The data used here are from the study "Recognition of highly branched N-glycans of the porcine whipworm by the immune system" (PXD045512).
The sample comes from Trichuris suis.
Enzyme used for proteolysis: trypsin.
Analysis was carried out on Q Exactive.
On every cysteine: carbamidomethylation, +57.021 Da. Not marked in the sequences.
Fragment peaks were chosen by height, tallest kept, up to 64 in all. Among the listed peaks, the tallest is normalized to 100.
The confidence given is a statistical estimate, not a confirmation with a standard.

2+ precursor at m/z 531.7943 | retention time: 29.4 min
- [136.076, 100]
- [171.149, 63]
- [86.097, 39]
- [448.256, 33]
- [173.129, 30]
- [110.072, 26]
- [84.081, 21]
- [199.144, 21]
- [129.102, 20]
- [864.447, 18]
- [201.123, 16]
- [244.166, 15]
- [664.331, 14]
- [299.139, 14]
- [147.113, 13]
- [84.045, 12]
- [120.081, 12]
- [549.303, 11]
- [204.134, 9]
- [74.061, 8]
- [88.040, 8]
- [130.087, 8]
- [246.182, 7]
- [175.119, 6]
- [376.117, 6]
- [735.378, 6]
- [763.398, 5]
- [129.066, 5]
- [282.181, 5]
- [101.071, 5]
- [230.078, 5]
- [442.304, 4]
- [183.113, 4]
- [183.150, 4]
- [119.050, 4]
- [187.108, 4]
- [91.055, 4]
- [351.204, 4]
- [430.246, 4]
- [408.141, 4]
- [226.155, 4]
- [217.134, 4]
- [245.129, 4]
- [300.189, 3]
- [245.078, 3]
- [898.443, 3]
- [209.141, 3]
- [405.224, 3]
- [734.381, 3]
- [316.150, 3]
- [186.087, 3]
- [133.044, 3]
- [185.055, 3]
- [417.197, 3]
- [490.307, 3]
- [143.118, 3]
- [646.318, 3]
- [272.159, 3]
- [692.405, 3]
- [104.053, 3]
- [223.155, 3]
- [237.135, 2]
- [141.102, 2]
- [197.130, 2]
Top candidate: VVTVDTPFGK
Confidence: high
PTMs: none; Chemical formula: C49H79N11O15; Share of listed intensity explained: 44%; Bond coverage: 8 of 9; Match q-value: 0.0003; Order taken from the database: none
Peak assignments:
- 74.06: imm. T
- 84.08: imm. K-NH3
- 88.04: imm. D
- 120.08: imm. F
- 129.10: y1-H2O
- 130.09: y1-NH3
- 147.11: y1
- 171.15: a2
- 187.11: y2-NH3
- 199.14: b2
- 204.13: y2
- 282.18: b3-H2O
- 300.19: b3
- 316.15: internal TVD
- 351.20: y3
- 417.20: internal TVDT
- 430.25: y4-H2O
- 448.26: y4
- 549.30: y5
- 646.32: y6-H2O
- 664.33: y6
- 763.40: y7
- 864.45: y8